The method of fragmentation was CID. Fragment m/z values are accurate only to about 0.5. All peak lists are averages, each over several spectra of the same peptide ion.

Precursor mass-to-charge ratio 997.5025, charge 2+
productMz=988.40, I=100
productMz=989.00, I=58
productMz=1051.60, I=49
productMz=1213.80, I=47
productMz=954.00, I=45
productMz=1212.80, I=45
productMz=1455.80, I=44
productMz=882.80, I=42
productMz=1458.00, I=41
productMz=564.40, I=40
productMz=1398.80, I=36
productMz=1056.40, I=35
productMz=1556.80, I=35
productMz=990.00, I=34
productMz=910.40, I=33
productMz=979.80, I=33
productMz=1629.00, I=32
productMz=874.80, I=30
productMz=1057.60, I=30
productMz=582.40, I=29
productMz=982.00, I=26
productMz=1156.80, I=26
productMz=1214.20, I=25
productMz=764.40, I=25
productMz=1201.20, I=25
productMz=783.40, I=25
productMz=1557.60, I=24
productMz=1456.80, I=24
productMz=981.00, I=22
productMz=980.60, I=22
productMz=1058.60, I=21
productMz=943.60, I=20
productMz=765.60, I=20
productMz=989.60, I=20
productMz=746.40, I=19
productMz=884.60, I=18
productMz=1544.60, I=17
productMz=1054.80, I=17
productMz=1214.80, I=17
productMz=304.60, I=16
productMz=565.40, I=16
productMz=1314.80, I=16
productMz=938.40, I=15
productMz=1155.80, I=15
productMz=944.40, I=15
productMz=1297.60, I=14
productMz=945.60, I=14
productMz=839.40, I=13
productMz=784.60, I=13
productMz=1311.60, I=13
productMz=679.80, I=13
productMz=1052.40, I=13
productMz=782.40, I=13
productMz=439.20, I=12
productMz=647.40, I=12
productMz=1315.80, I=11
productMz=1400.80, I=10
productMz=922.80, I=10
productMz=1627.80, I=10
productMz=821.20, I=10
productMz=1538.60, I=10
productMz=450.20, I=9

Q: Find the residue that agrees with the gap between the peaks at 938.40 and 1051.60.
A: The gap equals 113.20 and corresponds to leucine or isoleucine (L/I), which has a residue mass of 113.08.

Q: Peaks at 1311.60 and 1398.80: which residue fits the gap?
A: The gap comes to 87.20. The residue that fits is serine (S), residue mass 87.03.

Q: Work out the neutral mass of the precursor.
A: The m/z less the proton mass (1.00728), all multiplied by 2, is 1992.990 Da.

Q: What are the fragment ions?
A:
564.40  y4
565.40  y4 13C
647.40  y11-H2O++
764.40  b9-H2O
782.40  b9
839.40  b10
882.80  y16++
910.40  b18++
938.40  b11
943.60  y7
944.40  y7 13C
954.00  y18++
988.40  parent-H2O++
1051.60  b12
1052.40  b12 13C
1056.40  y8
1155.80  y9
1212.80  y10
1297.60  b14-H2O
1311.60  y11
1398.80  y12
1455.80  y13
1456.80  y13 13C
1556.80  y14
1627.80  y15

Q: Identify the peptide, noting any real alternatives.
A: SAAHATGSVGVLTYDLFER, 99%

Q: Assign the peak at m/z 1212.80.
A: m/z 1212.80 is identified as y10, representing the last 10 residues (GVLTYDLFER), charge 1+.

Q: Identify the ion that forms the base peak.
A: At m/z 988.40 the ion is parent-H2O++, which denotes the whole peptide after loss of water.

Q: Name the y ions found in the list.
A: y4, y7, y8, y9, y10, y11, y12, y13, y14, y15, y16 and y18.